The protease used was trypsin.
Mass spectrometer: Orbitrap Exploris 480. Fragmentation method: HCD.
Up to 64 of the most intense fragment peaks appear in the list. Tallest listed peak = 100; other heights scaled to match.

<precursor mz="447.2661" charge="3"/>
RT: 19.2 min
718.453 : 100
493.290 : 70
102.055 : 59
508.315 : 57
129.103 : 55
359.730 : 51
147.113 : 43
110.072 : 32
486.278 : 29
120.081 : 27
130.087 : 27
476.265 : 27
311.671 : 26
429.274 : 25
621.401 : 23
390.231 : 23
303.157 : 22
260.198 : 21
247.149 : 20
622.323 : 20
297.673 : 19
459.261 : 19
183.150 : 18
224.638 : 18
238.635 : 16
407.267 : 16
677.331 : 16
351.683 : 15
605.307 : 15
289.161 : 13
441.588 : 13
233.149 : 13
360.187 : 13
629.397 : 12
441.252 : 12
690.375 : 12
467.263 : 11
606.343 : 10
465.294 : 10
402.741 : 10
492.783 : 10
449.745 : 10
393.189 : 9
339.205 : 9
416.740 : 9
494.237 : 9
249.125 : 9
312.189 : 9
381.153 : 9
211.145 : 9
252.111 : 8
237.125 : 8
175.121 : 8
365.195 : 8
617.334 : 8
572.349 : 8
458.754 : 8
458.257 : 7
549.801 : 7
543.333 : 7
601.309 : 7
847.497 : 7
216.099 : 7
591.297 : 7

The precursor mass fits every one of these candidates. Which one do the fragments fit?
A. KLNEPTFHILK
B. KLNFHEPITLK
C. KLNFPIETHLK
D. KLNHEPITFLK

The peptide is KLNHEPITFLK (D). Count of matched b and y ions: 5 for A, 5 for B, 5 for C and 16 for D.

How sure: 99%
Annotated peaks:
y_1: 147.113
y_2: 260.198
y_3: 407.267
y_4: 508.315
y_5: 621.401
y_6: 718.453
y_6++: 359.730
y_7: 847.497
y_8++: 492.783
y_9++: 549.801
y_10++: 606.343
b_4: 493.290
b_4++: 247.149
b_5++: 311.671
b_7++: 416.740
b_8++: 467.263
y_1-H2O: 129.103
y_1-NH3: 130.087
b_3-NH3: 339.205
b_4-NH3: 476.265
b_4-NH3++: 238.635
b_5-NH3: 605.307
b_5-NH3++: 303.157
b_6-NH3++: 351.683
b_8-H2O++: 458.257
b_8-NH3++: 458.754
a_4: 465.294
parent-NH3+++: 441.588
PI-CO internal: 183.150
PI internal: 211.145
TF internal: 249.125
NH internal: 252.111
LNH internal: 365.195
NHE internal: 381.153
PITF internal: 459.261
LNHE internal: 494.237
PITFL internal: 572.349
immonium E: 102.055
immonium H: 110.072
immonium F: 120.081